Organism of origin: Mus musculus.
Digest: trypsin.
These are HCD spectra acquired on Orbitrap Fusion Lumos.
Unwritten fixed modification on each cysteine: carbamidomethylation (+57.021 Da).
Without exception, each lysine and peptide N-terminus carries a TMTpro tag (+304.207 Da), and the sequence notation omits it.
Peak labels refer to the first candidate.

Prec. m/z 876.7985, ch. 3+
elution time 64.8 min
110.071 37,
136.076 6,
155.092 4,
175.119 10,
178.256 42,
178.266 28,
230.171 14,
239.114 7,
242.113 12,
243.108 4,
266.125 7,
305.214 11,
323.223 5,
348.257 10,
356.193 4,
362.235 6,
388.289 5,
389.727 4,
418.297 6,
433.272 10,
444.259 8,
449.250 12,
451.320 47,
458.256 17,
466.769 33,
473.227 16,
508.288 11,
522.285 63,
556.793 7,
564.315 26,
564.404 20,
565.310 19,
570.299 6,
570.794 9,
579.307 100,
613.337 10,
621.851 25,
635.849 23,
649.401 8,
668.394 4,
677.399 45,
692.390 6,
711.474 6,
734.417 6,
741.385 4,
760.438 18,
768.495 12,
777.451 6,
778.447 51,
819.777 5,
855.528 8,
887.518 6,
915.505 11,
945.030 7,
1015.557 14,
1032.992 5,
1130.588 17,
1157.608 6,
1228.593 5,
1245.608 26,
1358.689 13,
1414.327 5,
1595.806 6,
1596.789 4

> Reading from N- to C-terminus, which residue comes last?
Lysine, written K.

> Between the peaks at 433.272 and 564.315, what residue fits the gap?
With a residue mass of 131.040, methionine (M) matches the gap of 131.043.

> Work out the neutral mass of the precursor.
(m/z − 1.00728) × 3 = 2627.374 Da.

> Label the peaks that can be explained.
451.320 [y1+] | 564.404 [y2+] | 711.474 [y3+] | 768.495 [y4+] | 855.528 [y5+] | 1015.557 [y6+] | 1130.588 [y7+] | 1245.608 [y8+] | 1358.689 [y9+] | 362.235 [b1+] | 433.272 [b2+] | 564.315 [b3+] | 677.399 [b4+] | 778.447 [b5+] | 915.505 [b6+] | 458.256 [b6++] | 522.285 [b7++] | 1157.608 [b8+] | 579.307 [b8++] | 635.849 [b9++] | 692.390 [b10++] | 1032.992 [b16++] | 556.793 [y7-H2O++] | 1228.593 [y8-NH3+] | 760.438 [b5-H2O+] | 449.250 [b6-H2O++] | 570.299 [b8-H2O++] | 570.794 [b8-NH3++] | 741.385 [b11-NH3++] | 1595.806 [b12-H2O+] | 1596.789 [b12-NH3+] | 649.401 [a4+] | 239.114 [TH internal] | 243.108 [QN internal] | 266.125 [HQ internal] | 356.193 [QNI internal] | 110.071 [immonium H] | 305.214 [tag ion]

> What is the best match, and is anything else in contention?
1. GAMITHQNIIN[Deamidated]DCSGFIK, almost certain